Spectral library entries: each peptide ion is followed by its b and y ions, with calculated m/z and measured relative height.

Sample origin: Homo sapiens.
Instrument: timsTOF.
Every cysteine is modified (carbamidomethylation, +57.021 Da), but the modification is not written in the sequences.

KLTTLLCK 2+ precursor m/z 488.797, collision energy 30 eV
242.186 (rel. 108) "b2"
307.143 (rel. 175) "y2"
343.234 (rel. 121) "b3"
420.228 (rel. 286) "y3"
444.282 (rel. 145) "b4"
533.312 (rel. 77) "y4"
557.366 (rel. 87) "b5"
634.359 (rel. 258) "y5"
670.450 (rel. 120) "b6"
735.407 (rel. 1000) "y6"
830.480 (rel. 70) "b7"
848.491 (rel. 265) "y7"

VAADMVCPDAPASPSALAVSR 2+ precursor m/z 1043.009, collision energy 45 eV
262.151 (rel. 738) "y2"
587.286 (rel. 682) "b6"
616.378 (rel. 280) "y6"
1030.433 (rel. 355) "b10"
1055.584 (rel. 813) "y11"
1198.523 (rel. 1000) "b12"

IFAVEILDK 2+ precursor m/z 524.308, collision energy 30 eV
261.160 (rel. 234) "b2"
262.140 (rel. 134) "y2"
332.197 (rel. 120) "b3"
375.224 (rel. 247) "y3"
431.265 (rel. 239) "b4"
488.308 (rel. 202) "y4"
560.308 (rel. 173) "b5"
617.350 (rel. 241) "y5"
673.392 (rel. 79) "b6"
716.419 (rel. 577) "y6"
786.476 (rel. 100) "b7"
787.456 (rel. 1000) "y7"
934.524 (rel. 763) "y8"

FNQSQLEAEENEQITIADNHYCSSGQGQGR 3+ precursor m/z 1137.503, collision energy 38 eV
262.119 (rel. 338) "b2"
718.352 (rel. 456) "b6"
875.882 (rel. 574) "y16++"
918.432 (rel. 382) "b8"
1117.996 (rel. 1000) "y20++"
1238.057 (rel. 323) "b21++"
1282.557 (rel. 331) "y23++"
1347.078 (rel. 493) "y24++"
1350.560 (rel. 228) "y12"
1405.104 (rel. 588) "b24++"

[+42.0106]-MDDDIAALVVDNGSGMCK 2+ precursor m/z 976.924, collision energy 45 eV
289.085 (rel. 201) "b2"
438.184 (rel. 177) "y3"
495.205 (rel. 294) "y4"
519.139 (rel. 614) "b4"
582.237 (rel. 177) "y5"
632.223 (rel. 421) "b5"
639.259 (rel. 233) "y6"
703.260 (rel. 389) "b6"
753.302 (rel. 156) "y7"
774.297 (rel. 1000) "b7"
868.329 (rel. 108) "y8"
887.382 (rel. 466) "b8"
967.397 (rel. 101) "y9"
986.450 (rel. 212) "b9"
1066.466 (rel. 193) "y10"
1085.518 (rel. 138) "b10"
1179.550 (rel. 201) "y11"
1250.587 (rel. 148) "y12"
1314.588 (rel. 259) "b12"
1321.624 (rel. 182) "y13"